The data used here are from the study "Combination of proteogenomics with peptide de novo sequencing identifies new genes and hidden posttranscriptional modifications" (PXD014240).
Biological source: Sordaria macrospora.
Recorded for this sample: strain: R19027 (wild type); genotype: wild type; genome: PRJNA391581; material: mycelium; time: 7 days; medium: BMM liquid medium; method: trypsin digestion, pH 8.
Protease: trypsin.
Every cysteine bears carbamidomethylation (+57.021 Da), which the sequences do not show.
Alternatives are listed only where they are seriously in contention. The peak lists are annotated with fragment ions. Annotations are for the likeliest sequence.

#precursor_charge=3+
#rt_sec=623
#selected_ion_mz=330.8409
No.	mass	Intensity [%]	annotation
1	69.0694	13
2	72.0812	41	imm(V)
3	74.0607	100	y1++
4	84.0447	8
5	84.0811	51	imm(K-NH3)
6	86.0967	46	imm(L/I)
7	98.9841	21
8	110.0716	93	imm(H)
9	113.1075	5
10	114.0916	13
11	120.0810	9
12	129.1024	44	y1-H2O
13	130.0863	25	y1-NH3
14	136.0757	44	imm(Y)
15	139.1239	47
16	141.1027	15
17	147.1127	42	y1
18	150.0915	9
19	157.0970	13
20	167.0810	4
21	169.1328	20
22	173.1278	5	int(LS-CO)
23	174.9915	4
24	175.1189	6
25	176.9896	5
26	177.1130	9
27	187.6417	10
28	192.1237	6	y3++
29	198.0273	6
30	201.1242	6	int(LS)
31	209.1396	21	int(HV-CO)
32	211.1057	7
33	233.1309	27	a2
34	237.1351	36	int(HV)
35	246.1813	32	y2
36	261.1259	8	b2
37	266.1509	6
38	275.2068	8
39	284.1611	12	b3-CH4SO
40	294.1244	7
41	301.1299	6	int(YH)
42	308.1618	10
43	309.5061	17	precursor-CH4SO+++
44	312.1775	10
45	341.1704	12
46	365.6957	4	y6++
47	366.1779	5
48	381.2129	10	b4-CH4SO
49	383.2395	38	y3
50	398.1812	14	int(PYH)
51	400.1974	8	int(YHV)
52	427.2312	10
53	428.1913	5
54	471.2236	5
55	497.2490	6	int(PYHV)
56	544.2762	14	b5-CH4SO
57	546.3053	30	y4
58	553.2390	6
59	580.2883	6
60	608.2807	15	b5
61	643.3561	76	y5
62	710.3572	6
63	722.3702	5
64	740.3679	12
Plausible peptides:
1. M(+15.99)LSPYHVK 0.99
Modified residues: oxidation on M1
Calculated monoisotopic mass: 989.5004 Da
Precursor mass error: +0.4 ppm
Matched intensity: 72%
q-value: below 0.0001
Observed mass: 989.501 Da